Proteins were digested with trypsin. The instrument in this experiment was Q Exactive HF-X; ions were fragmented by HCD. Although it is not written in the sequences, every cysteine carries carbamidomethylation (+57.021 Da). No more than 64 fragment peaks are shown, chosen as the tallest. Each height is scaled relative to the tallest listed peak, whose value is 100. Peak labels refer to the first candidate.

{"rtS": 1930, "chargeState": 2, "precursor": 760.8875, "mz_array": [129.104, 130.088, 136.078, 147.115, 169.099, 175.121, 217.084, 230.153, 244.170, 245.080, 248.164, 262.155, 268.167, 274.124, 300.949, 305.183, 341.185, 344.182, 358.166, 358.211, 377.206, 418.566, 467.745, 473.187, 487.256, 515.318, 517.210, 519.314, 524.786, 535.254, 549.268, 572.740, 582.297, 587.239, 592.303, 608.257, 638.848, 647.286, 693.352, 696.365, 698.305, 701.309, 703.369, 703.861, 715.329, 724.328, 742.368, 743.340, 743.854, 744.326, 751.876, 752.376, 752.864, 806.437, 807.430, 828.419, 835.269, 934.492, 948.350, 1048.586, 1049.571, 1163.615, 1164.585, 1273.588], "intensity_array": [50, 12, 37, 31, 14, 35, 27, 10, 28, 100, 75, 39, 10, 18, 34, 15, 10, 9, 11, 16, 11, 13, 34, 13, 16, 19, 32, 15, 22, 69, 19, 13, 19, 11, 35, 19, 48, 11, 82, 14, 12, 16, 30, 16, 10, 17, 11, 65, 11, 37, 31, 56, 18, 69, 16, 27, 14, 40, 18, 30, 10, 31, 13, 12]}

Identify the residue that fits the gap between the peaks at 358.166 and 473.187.
The observed gap, 115.021, agrees with the residue mass of aspartate (D), 115.027.

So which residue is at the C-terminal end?
Lysine, i.e. K.

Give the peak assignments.
245.080 [b2] | 693.352 [y6] | 248.164 [y2] | 806.437 [y7] | 752.376 [precursor-NH3++] | 129.104 [y1-H2O] | 638.848 [y11++] | 592.303 [y5] | 1163.615 [y10] | 751.876 [precursor-H2O++] | 147.115 [y1] | 1048.586 [y9] | 703.369 [y12++] | 217.084 [a2] | 828.419 [b7] | 524.786 [y9++] | 582.297 [y10++] | 487.256 [y4-H2O] | 473.187 [b4] | 130.088 [y1-NH3] | 1273.588 [b11] | 698.305 [b6-NH3] | 358.166 [b3] | 587.239 [b5] | 377.206 [y3] | 715.329 [b6] | 230.153 [y2-H2O]

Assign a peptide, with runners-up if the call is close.
DELDNKITSQETK (prob. 99%)

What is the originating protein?
NlpC/P60 family protein (RAK27_11620, A0AAW9K0P7, Carnobacterium maltaromaticum), residues 28 to 40.

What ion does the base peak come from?
The ion b2 gives the peak at m/z 245.080; it corresponds to the first 2 residues (DE), charge 1+.

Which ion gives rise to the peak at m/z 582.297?
Assignment for m/z 582.297: y10++, i.e. the last 10 residues (DNKITSQETK), charge 2+.

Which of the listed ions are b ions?
b2, b3, b4, b5, b6, b7 and b11.